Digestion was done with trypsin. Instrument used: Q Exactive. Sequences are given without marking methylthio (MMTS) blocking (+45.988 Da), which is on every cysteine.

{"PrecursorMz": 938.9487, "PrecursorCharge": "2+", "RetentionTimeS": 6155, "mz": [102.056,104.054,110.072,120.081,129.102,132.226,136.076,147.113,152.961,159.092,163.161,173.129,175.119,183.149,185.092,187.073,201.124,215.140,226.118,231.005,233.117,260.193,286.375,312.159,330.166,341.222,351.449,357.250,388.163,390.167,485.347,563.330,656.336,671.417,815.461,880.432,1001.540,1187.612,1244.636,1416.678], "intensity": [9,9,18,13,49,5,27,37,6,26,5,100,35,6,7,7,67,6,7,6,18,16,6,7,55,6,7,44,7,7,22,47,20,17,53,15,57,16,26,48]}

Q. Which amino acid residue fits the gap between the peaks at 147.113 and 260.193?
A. Gap of 113.080 observed, consistent with residue mass 113.084 for leucine or isoleucine (L/I).

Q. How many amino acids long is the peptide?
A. 17 amino acid residues.

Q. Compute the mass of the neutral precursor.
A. Using (m/z − 1.00728) × 2, the mass is 1875.883 Da.

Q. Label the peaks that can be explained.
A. 147.11 = y1 +K, 260.19 = y2 +L, 357.25 = y3 +P, 485.35 = y4 +K, 671.42 = y6 +GE, 815.46 = y8 +GS, 1001.54 = y9 +W, 1187.61 = y10 +W, 1244.64 = y11 +G, 1416.68 = y13 +GD, 201.12 = b2 +SI, 330.17 = b3 +E, 129.10 = y1-H2O, 312.16 = b3-H2O, 173.13 = a2, 187.07 = int(GE), 388.16 = int(WGSG), 102.06 = immonium E, 104.05 = immonium M, 159.09 = immonium W

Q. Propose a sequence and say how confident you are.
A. SIEMGDGWWGSGEKPLK
Probability correct: 99%
Also possible: none in contention

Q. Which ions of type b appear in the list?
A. b2 and b3.

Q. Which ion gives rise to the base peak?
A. The m/z 173.129 peak is a2, meaning the first 2 residues (SI), charge 1+, minus CO.

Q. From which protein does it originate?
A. Epoxide hydrolase 1 (EPHX1L, E1C7F4), residues 53 to 69.

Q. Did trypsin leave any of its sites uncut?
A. No site was missed.